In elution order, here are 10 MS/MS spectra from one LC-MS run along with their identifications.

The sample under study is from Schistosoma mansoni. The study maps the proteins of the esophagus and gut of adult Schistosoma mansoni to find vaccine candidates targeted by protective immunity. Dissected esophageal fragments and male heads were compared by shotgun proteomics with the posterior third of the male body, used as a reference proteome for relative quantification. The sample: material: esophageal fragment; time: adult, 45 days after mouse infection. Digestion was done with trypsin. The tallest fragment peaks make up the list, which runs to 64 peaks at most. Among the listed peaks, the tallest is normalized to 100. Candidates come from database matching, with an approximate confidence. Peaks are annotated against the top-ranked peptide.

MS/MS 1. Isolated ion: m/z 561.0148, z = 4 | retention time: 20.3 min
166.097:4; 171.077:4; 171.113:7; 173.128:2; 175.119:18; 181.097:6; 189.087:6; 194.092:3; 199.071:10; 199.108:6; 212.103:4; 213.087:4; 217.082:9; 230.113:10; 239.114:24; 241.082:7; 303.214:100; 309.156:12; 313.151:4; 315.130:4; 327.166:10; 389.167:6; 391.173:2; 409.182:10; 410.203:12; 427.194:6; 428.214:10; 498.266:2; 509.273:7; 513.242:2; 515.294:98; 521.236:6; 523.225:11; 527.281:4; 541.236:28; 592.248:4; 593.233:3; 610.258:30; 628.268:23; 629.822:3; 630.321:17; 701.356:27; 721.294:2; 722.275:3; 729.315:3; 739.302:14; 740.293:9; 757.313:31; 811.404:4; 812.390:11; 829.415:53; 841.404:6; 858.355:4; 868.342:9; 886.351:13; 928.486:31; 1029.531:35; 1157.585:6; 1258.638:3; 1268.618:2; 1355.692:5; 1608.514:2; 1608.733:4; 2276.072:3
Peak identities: 175.119: y1, 303.214: y2, 515.294: y4, 630.321: y5, 701.356: y6, 829.415: y7, 928.486: y8, 1029.531: y9, 1157.585: y10, 1258.638: y11, 629.822: y11 2+, 1355.692: y12, 239.114: b2, 427.194: b4, 541.236: b5, 628.268: b6, 757.313: b7, 886.351: b8, 498.266: y4-NH3, 811.404: y7-H2O, 812.390: y7-NH3, 409.182: b4-H2O, 523.225: b5-H2O, 610.258: b6-H2O, 739.302: b7-H2O, 868.342: b8-H2O, 513.242: a5, 729.315: a7, 858.355: a8, 171.077: int TS-H2O, 171.113: int PT-CO, 181.097: int PT-H2O, 189.087: int TS, 199.071: int SE-H2O, 199.108: int PT, 212.103: int TQ-H2O, 213.087: int DP, 217.082: int SE, 230.113: int TQ, 309.156: int PTQ-H2O, 315.130: int QAD, 327.166: int PTQ, 428.214: int PTQT, 527.281: int PTQTV
Candidate peptides:
- HTSTNSEEPTQTVQADPDKR: 0.99
Modified residues: none
Formula: C90H145N29O38
Calculated monoisotopic mass: 2240.0305 Da
Precursor error: -0.2 ppm
Matched intensity: 89%
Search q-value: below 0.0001
Neutral mass: 2240.030 Da
Order taken from the database: H1-T2, S3-T4, P17-D18

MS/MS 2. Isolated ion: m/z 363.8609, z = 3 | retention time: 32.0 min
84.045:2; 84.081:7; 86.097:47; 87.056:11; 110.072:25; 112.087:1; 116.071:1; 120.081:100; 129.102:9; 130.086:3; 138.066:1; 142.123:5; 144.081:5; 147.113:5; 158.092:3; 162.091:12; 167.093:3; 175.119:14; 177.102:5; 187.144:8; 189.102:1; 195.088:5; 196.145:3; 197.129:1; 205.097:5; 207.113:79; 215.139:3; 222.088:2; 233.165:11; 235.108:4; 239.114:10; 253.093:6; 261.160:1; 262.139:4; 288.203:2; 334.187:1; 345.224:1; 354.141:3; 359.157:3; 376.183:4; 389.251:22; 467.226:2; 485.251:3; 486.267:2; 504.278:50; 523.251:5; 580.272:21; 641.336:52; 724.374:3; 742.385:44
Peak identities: 175.119: y1, 288.203: y2, 389.251: y3, 504.278: y4, 641.336: y5, 742.385: y6, 235.108: b2, 158.092: y1-NH3, 486.267: y4-H2O, 724.374: y6-H2O, 207.113: a2, 187.144: int IT-CO, 197.129: int IT-H2O, 215.139: int IT, 233.165: int FI-CO, 239.114: int TH, 253.093: int HD, 261.160: int FI, 354.141: int THD, 467.226: int ITHD, 86.097: L/I immonium, 110.072: H immonium, 112.087: R-NH3 immonium, 120.081: F immonium
Candidate peptides:
- SFITHDTIR: 0.99
Modified residues: none
Formula: C48H76N14O15
Calculated monoisotopic mass: 1088.5615 Da
Precursor error: -0.5 ppm
Matched intensity: 80%
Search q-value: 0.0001
Neutral mass: 1088.561 Da
Order taken from the database: S1-F2

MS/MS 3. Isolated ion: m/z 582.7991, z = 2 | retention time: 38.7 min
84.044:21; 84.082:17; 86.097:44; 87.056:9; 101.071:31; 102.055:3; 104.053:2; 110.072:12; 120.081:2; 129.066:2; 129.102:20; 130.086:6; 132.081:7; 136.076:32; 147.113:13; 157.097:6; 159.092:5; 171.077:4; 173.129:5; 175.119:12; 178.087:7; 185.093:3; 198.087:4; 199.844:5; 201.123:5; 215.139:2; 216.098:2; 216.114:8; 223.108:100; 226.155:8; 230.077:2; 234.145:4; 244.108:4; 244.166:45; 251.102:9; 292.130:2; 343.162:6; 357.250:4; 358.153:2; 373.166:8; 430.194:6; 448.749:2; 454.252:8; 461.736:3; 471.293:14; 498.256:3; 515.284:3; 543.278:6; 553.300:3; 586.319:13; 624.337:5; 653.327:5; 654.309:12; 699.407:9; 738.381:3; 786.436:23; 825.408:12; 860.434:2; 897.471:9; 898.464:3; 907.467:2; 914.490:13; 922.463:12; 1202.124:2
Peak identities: 147.113: y1, 244.166: y2, 357.250: y3, 471.293: y4, 586.319: y5, 699.407: y6, 786.436: y7, 914.490: y8, 251.102: b2, 129.102: y1-H2O, 130.086: y1-NH3, 226.155: y2-H2O, 897.471: y8-NH3, 448.749: y8-H2O 2+, 223.108: a2, 173.129: int SL-CO, 198.087: int QS-H2O, 201.123: int SL, 216.098: int QS, 230.077: int DN, 292.130: int YQ, 343.162: int LDN, 430.194: int SLDN, 84.044: Q-NH3 immonium, 84.082: K-NH3 immonium, 86.097: L/I immonium, 87.056: N immonium, 101.071: Q immonium, 136.076: Y immonium
Candidate peptides:
- SYQSLDNLPK: 0.99
Modified residues: none
Formula: C51H81N13O18
Calculated monoisotopic mass: 1163.5823 Da
Precursor error: +1.2 ppm
Matched intensity: 72%
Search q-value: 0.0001
Neutral mass: 1163.584 Da
Order taken from the database: S1-Y2
Probable co-eluting peptide: GWPSNAYGVSK [z=2] - 234.145: y2, 244.108: b2, 553.300: y5, 624.337: y6, 738.381: y7, 825.408: y8, 922.463: y9

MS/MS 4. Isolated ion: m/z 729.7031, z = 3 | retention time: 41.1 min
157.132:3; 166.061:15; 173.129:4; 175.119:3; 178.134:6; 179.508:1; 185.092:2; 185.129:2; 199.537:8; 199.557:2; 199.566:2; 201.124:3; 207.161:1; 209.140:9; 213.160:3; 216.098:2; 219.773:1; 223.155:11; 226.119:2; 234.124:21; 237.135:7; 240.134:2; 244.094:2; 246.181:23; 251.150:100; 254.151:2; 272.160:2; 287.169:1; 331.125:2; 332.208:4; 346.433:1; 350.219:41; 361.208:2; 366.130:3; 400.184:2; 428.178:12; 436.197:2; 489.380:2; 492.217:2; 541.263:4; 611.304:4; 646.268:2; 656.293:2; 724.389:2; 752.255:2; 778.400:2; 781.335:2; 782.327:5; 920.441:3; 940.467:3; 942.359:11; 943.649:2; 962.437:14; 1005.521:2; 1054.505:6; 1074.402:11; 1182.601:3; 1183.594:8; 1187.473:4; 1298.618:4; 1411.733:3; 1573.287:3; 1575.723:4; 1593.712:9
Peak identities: 246.181: y2, 361.208: y3, 611.304: y5, 724.389: y6, 940.467: y8, 1054.505: y9, 1182.601: y10, 251.150: b2, 350.219: b3, 332.208: b3-H2O, 223.155: a2, 173.129: int SL-CO, 185.092: int PS, 201.124: int SL, 209.140: int HV-CO, 216.098: int NE-CO, 237.135: int HV, 244.094: int NE, 331.125: int SNE, 366.130: int SYD, 428.178: int PSNE, 541.263: int PSNEL, 656.293: int PSNELD
Candidate peptides:
- LHVPSNELDKNESLSYDVK: 0.99
Modified residues: none
Formula: C95H151N25O34
Calculated monoisotopic mass: 2186.0855 Da
Precursor error: +0.9 ppm
Matched intensity: 58%
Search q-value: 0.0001
Neutral mass: 2186.087 Da
Order taken from the database: L1-H2, P4-D9, E12-S13, S15-Y16, V18-K19

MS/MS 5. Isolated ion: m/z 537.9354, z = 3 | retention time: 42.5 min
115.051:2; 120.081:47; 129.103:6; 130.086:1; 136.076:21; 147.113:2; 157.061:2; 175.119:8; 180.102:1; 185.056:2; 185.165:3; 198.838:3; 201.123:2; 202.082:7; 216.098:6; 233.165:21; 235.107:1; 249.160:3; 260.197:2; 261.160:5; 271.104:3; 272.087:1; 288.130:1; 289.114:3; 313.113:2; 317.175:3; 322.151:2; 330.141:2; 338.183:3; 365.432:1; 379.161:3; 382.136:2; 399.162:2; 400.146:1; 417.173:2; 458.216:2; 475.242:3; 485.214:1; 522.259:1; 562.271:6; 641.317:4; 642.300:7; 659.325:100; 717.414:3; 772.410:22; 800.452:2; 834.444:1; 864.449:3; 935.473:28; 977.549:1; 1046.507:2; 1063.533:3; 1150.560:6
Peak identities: 175.119: y1, 338.183: y2, 475.242: y3, 562.271: y4, 659.325: y5, 772.410: y6, 935.473: y7, 1063.533: y8, 1150.560: y9, 261.160: b2, 458.216: y3-NH3, 641.317: y5-H2O, 642.300: y5-NH3, 1046.507: y8-NH3, 233.165: a2, 202.082: int SN, 216.098: int SQ, 235.107: int FS, 271.104: int SNS-H2O, 289.114: int SNS, 322.151: int PSH, 330.141: int NSQ, 379.161: int SQY, 417.173: int SNSQ, 485.214: int PSHY, 120.081: F immonium, 136.076: Y immonium
Candidate peptides:
- LFSNSQYLPSHYR: 0.99
Modified residues: none
Formula: C74H106N20O21
Calculated monoisotopic mass: 1610.7841 Da
Precursor error: +0.1 ppm
Matched intensity: 85%
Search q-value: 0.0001
Neutral mass: 1610.784 Da
Order taken from the database: L1-F2, S3-N4

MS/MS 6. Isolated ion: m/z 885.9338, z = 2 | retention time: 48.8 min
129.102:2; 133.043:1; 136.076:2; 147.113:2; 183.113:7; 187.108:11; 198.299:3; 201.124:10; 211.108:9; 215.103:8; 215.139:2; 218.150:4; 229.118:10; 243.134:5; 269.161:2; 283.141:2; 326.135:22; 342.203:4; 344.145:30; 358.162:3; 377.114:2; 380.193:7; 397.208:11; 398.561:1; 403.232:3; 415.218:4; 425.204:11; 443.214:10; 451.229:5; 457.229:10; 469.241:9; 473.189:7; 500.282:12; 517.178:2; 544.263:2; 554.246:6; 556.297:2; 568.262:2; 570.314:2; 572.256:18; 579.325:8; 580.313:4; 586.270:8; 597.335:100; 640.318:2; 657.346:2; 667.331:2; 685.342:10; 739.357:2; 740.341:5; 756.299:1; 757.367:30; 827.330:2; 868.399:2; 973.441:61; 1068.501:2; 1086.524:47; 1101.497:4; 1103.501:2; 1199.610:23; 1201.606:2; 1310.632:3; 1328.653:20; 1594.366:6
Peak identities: 147.113: y1, 218.150: y2, 403.232: y4, 500.282: y5, 597.335: y6, 757.367: y7, 973.441: y9, 1086.524: y10, 1199.610: y11, 1328.653: y12, 229.118: b2, 344.145: b3, 443.214: b4, 572.256: b5, 685.342: b6, 129.102: y1-H2O, 580.313: y6-NH3, 740.341: y7-NH3, 868.399: y8-H2O, 1310.632: y12-H2O, 211.108: b2-H2O, 326.135: b3-H2O, 425.204: b4-H2O, 554.246: b5-H2O, 667.331: b6-H2O, 201.124: a2, 415.218: a4, 544.263: a5, 657.346: a6, 187.108: int VD-CO, 215.103: int VD, 215.139: int EI-CO, 243.134: int EI, 283.141: int PGQ, 342.203: int VEI, 377.114: int SEC(+57.02), 380.193: int PPGQ, 451.229: int PPGQA, 457.229: int DVEI, 133.043: C(cam) immonium
Candidate peptides:
- EVDVEIISEC(+57.02)PPGQAK: 0.99
Modified residues: carbamidomethylation on C10
Formula: C75H123N19O28S
Calculated monoisotopic mass: 1769.8506 Da
Precursor error: +1.4 ppm
Matched intensity: 85%
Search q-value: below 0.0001
Neutral mass: 1769.853 Da
Order taken from the database: E1-V2, S8-E9, G13-Q14

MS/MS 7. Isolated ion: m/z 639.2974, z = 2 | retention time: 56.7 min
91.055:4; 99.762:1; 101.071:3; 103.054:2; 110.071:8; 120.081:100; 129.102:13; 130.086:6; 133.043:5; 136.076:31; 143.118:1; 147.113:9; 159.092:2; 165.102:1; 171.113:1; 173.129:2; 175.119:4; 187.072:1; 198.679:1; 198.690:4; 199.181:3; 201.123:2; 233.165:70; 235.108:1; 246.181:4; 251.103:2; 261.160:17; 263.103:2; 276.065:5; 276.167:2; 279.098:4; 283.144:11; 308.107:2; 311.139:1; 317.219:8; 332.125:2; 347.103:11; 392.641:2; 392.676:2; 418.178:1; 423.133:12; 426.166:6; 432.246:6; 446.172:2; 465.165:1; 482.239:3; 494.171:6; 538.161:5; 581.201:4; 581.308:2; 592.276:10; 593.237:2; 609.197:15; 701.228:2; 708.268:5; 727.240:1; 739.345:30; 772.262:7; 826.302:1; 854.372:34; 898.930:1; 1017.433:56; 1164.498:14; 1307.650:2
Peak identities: 147.113: y1, 246.181: y2, 317.219: y3, 432.246: y4, 592.276: y5, 739.345: y6, 854.372: y7, 1017.433: y8, 1164.498: y9, 261.160: b2, 129.102: y1-H2O, 130.086: y1-NH3, 233.165: a2, 143.118: int AV-CO, 171.113: int AV, 187.072: int DA, 235.108: int DF-CO, 251.103: int YD-CO, 263.103: int DF, 276.065: int C(+57.02)D, 279.098: int YD, 283.144: int FY-CO, 308.107: int FC(+57.02), 311.139: int FY, 347.103: int C(+57.02)DA, 423.133: int DFC(+57.02), 426.166: int FYD, 446.172: int C(+57.02)DAV, 494.171: int FC(+57.02)DA, 538.161: int DFC(+57.02)D, 120.081: F immonium, 133.043: C(cam) immonium, 136.076: Y immonium
Candidate peptides:
- IFYDFC(+57.02)DAVK: 0.99
Modified residues: carbamidomethylation on C6
Formula: C60H84N12O17S
Calculated monoisotopic mass: 1276.5798 Da
Precursor error: +0.3 ppm
Matched intensity: 84%
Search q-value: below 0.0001
Neutral mass: 1276.580 Da
Order taken from the database: none

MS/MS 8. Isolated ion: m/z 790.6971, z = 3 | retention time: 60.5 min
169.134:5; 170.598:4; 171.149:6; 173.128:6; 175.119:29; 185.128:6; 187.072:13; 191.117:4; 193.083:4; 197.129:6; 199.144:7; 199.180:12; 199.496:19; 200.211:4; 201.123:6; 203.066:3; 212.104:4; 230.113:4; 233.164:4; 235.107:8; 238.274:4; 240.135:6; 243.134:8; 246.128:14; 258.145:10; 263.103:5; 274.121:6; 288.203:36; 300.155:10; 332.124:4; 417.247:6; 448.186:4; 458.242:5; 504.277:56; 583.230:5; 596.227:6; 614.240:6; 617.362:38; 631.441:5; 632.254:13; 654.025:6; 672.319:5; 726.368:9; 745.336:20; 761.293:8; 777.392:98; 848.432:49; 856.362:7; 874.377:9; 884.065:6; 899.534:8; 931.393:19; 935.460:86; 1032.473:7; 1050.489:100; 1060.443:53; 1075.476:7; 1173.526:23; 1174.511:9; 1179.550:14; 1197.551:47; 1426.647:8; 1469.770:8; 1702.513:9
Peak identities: 175.119: y1, 288.203: y2, 417.247: y3, 504.277: y4, 617.362: y5, 777.392: y6, 848.432: y7, 935.460: y8, 1050.489: y9, 1197.551: y10, 187.072: b2, 300.155: b3, 672.319: b6, 931.393: b9, 1060.443: b10, 1173.526: b11, 1032.473: y9-H2O, 1179.550: y10-H2O, 173.128: int IS-CO, 185.128: int AL, 201.123: int IS, 203.066: int DS, 235.107: int FD-CO, 240.135: int EK-H2O, 243.134: int LE, 246.128: int C(+57.02)I-CO, 258.145: int EK, 263.103: int FD, 274.121: int C(+57.02)I
Candidate peptides:
- DALEKDSGDELFDSAC(+57.02)ISELR: 0.98
Modified residues: carbamidomethylation on C16
Formula: C98H156N26O40S
Calculated monoisotopic mass: 2369.0693 Da
Precursor error: +0.1 ppm
Matched intensity: 76%
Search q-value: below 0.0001
Neutral mass: 2369.069 Da
Order taken from the database: D1-A2, E4-D6, S7-D9

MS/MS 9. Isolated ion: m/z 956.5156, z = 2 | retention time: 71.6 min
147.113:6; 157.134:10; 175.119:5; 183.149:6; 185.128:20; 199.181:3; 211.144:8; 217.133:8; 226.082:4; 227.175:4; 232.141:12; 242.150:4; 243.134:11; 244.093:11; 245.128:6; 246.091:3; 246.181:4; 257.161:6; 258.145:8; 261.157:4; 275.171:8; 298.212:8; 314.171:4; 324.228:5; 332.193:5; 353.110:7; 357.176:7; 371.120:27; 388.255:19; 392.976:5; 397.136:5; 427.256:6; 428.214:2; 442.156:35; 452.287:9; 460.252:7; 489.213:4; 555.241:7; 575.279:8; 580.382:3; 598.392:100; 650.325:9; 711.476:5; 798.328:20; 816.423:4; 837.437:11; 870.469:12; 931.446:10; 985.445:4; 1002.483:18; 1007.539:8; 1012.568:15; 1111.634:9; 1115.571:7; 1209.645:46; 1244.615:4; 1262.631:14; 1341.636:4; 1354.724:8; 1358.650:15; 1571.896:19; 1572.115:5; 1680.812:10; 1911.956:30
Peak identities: 147.113: y1, 275.171: y2, 388.255: y3, 598.392: y5, 711.476: y6, 1012.568: y9, 1111.634: y10, 1354.724: y12, 185.128: b2, 298.212: b3, 427.256: b4, 257.161: y2-H2O, 258.145: y2-NH3, 157.134: a2, 324.228: int IPI, 452.287: int PILQ
Candidate peptides:
- ALLEMNEVDDAIPILQK: 0.90
Modified residues: none
Formula: C84H142N20O28S
Calculated monoisotopic mass: 1911.0023 Da
Precursor error: +7.5 ppm
Matched intensity: 34%
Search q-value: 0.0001
Neutral mass: 1911.017 Da
Order taken from the database: A1-L2, N6-E7, D9-A11, P13-I14

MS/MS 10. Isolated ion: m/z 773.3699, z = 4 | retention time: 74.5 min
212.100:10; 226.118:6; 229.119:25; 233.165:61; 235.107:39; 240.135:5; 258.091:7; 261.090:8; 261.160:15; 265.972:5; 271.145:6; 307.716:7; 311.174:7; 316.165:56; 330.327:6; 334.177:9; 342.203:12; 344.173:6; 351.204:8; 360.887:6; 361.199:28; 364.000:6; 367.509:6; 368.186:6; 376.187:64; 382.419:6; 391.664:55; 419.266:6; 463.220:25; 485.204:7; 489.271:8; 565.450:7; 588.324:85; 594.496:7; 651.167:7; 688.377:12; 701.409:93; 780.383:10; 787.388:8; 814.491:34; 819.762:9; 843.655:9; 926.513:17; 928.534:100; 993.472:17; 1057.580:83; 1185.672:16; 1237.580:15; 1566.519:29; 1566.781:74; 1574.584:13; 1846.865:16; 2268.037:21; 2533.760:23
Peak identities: 361.199: y2, 588.324: y4, 701.409: y5, 351.204: y5 2+, 814.491: y6, 928.534: y7, 1057.580: y8, 1185.672: y9, 334.177: b3, 344.173: y2-NH3, 316.165: b3-H2O, 229.119: int LD, 233.165: int FL-CO, 235.107: int SF, 261.090: int ME, 261.160: int FL, 342.203: int LDI, 376.187: int FLD, 463.220: int SFLD, 489.271: int FLDI
Candidate peptides:
- VSFLDIMEGNHGESNC(+57.02)DKENLINIWR: 0.90
Modified residues: carbamidomethylation on C16
Formula: C132H204N38O44S2
Calculated monoisotopic mass: 3089.4335 Da
Precursor error: +5.5 ppm
Matched intensity: 63%
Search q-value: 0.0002
Neutral mass: 3089.450 Da
Order taken from the database: V1-F3, L4-D17, N23-I24, W25-R26